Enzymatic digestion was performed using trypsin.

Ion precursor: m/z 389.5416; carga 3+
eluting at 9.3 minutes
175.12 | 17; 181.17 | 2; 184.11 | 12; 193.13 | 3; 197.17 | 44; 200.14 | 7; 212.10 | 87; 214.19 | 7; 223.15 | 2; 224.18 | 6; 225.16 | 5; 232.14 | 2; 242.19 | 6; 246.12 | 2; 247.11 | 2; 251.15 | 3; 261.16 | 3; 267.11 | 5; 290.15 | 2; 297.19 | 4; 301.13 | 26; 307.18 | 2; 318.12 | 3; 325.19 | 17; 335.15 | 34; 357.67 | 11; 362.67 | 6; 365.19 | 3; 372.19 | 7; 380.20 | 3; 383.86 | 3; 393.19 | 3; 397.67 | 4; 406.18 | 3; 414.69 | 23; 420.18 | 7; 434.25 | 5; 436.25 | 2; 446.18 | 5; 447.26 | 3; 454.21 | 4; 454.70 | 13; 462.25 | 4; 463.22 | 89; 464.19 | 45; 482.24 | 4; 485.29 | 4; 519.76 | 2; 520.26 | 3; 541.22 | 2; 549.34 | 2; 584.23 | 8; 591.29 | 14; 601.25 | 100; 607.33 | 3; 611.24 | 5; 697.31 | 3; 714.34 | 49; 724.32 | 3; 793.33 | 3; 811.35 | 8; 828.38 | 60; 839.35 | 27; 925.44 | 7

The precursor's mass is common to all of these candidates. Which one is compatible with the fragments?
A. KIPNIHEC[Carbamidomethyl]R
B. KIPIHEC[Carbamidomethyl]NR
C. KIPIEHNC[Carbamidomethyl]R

Chosen: A (KIPNIHEC[Carbamidomethyl]R). Count the b and y ions that match: 13 for A, 7 for B and 8 for C.

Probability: 99%
Fragment matches: 175.12 -> y1, 184.11 -> int PN-CO, 212.10 -> int PN, 214.19 -> a2, 223.15 -> int IH-CO, 224.18 -> b2-H2O, 225.16 -> b2-NH3, 242.19 -> b2, 251.15 -> int IH, 267.11 -> int HE, 301.13 -> y4++, 318.12 -> y2-NH3, 325.19 -> int IPN, 335.15 -> y2, 357.67 -> y5++, 365.19 -> int NIH, 380.20 -> int IHE, 383.86 -> precursor-NH3+++, 406.18 -> y6-NH3++, 414.69 -> y6++, 436.25 -> b4-NH3, 446.18 -> y3-H2O, 454.21 -> y7-H2O++, 454.70 -> y7-NH3++, 462.25 -> int PNIH, 463.22 -> y7++, 464.19 -> y3, 519.76 -> y8++, 520.26 -> y8++ iso1, 549.34 -> b5-NH3, 584.23 -> y4-NH3, 591.29 -> int PNIHE, 601.25 -> y4, 697.31 -> y5-NH3, 714.34 -> y5, 811.35 -> y6-NH3, 828.38 -> y6, 925.44 -> y7